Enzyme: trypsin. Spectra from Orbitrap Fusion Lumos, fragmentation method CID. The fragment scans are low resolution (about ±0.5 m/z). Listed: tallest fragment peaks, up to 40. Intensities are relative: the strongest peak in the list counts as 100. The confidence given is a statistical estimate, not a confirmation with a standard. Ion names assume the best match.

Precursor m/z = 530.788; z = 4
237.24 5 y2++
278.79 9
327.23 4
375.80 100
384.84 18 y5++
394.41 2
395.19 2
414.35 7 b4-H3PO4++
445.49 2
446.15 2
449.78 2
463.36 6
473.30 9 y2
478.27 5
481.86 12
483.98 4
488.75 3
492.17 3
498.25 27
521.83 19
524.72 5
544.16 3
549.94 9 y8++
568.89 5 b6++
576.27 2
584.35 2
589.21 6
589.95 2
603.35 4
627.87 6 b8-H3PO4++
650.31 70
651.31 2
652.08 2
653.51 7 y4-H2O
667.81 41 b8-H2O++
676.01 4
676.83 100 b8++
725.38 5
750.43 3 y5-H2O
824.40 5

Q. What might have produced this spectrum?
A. [+229.1629]-K[+229.1629]GNS[+79.9663]PNSEPPTPK[+229.1629] [0.98]